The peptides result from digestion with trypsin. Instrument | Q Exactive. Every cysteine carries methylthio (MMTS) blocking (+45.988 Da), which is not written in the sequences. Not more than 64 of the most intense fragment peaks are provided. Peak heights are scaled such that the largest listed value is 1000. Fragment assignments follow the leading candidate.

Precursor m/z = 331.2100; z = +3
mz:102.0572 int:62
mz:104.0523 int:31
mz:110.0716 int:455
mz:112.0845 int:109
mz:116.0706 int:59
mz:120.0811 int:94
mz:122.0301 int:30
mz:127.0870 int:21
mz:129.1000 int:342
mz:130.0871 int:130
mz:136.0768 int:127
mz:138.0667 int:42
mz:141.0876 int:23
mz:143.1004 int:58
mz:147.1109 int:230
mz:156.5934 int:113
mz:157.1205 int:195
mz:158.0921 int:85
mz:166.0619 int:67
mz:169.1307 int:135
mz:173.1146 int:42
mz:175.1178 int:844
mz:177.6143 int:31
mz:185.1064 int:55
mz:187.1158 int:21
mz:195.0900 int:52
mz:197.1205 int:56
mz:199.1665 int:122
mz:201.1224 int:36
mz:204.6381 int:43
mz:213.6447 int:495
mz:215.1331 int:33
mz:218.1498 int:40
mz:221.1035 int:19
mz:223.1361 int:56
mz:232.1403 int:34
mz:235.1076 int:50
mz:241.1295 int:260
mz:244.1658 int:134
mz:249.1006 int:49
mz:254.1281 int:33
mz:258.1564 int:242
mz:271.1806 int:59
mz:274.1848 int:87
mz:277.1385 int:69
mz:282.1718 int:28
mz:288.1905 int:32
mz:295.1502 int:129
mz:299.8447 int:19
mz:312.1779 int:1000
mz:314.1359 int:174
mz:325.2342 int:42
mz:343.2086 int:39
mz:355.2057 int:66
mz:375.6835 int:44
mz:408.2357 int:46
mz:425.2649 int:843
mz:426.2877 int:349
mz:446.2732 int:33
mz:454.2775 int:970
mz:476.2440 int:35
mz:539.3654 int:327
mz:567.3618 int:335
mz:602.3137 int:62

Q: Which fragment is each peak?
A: 110.0716: imm H | 156.5934: y2^2 | 158.0921: y1-NH3 | 175.1178: y1 | 241.1295: b2-NH3 | 258.1564: b2 | 295.1502: y2-NH3 | 312.1779: y2 | 355.2057: b3 | 408.2357: y3-NH3 | 425.2649: y3 | 454.2775: b4 | 539.3654: a5 | 567.3618: b5

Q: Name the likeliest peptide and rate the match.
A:
#1 TRPVIIHR | confident, 99%

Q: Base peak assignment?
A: Ion y2 is the peak at m/z 312.1779: the last 2 residues (HR), charge 1+.

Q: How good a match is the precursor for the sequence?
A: m/z (calc) = 331.2102; error = -0.5 ppm.

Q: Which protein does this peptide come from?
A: threonine--tRNA ligase (TARS, A0A8V0YQC4), residues 572 to 579 (not unique: other genes encoding it, 1).

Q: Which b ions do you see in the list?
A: b2, b3, b4 and b5.